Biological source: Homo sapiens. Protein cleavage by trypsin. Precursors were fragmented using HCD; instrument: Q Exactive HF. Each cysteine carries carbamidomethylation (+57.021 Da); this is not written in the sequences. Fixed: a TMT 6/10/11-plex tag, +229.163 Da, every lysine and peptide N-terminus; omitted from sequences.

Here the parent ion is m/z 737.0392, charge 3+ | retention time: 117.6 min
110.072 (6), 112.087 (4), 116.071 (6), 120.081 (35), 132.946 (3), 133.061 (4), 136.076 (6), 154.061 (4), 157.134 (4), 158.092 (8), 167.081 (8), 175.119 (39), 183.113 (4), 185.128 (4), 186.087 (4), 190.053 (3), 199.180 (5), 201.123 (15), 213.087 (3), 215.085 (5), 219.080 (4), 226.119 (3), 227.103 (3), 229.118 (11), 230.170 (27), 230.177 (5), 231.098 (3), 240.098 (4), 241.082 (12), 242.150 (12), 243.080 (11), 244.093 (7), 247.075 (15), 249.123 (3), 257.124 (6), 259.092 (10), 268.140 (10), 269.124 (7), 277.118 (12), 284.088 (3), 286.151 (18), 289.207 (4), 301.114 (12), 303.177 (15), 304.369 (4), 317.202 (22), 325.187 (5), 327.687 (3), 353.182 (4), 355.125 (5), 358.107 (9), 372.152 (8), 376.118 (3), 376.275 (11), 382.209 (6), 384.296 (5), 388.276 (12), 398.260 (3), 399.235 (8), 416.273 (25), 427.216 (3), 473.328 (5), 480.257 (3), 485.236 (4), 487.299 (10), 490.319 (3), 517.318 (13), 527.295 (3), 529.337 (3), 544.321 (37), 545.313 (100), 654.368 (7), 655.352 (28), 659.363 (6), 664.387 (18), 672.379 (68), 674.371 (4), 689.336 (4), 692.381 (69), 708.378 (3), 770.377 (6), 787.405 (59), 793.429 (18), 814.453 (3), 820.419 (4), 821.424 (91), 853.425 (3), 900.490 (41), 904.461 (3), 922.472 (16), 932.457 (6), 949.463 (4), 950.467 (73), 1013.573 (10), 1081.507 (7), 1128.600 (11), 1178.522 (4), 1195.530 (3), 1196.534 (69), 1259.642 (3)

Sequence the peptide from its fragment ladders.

The precursor is at m/z 737.0392, its charge is 3+, and its neutral mass is 2208.096 Da.

y series, C-terminal residue first, counted from water plus a proton (19.018):
y1 175.119: +156.101 = R
y2 303.177: +128.058 = Q
y4 487.299: +184.122 = a gap, perhaps A + L/I
y5 544.321: +57.022 = G
y6 672.379: +128.058 = Q
y7 787.405: +115.026 = D
y8 900.490: +113.085 = L/I
y9 1013.573: +113.083 = L/I
y10 1128.600: +115.027 = D
y11 1259.642: +131.042 = M
From the last y ion to the intact peptide (MH+): 949.46 = an unresolved gap

From a start of one proton (1.007), the b ions read from the N-terminal end:
b1 317.202: +316.195 = S with the terminal +229.16
b2 416.273: +99.071 = V
b3 545.313: +129.040 = E
b4 692.381: +147.068 = F
b5 821.424: +129.043 = E
b6 950.467: +129.043 = E
b7 1081.507: +131.040 = M
b8 1196.534: +115.027 = D

That gives SVEFEEMDLLDQG[184.122 Da]QR; these steps do not settle the rest. Read L as L or I.

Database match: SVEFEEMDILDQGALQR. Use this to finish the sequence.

The gap of 184.122 is AL, calculated 184.121.
The peptide's calculated mass is 2208.094 Da.

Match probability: 99%
Fragment annotation:
imm(R-NH3) 112.09
imm(F) 120.08
internal-AL-CO 157.13
y1-NH3 158.09
y1 175.12
internal-AL 185.13
internal-QG 186.09
internal-VE-CO 201.12
internal-MD-CO 219.08
internal-VE 229.12
intact tag 230.17
internal-EE-CO 231.10
internal-EE-H2O 241.08
internal-LQ 242.15
internal-DQ 244.09
internal-MD 247.08
internal-EF-CO 249.12
internal-QGA 257.12
internal-EE 259.09
internal-EF 277.12
y2-NH3 286.15
a1 289.21
internal-DQG 301.11
y2 303.18
b1 317.20
internal-EMD-H2O 358.11
internal-DQGA 372.15
internal-EMD 376.12
a2 388.28
b2-H2O 398.26
y3-NH3 399.24
b2 416.27
y4 487.30
a3 517.32
y5 544.32
b3 545.31
y6-NH3 655.35
a4 664.39
y6 672.38
b4-H2O 674.37
b4 692.38
y7-NH3 770.38
y7 787.41
a5 793.43
b5 821.42
y8 900.49
a6 922.47
b6-H2O 932.46
b6 950.47
y9 1013.57
b7 1081.51
y10 1128.60
b8-H2O 1178.52
b8 1196.53
y11 1259.64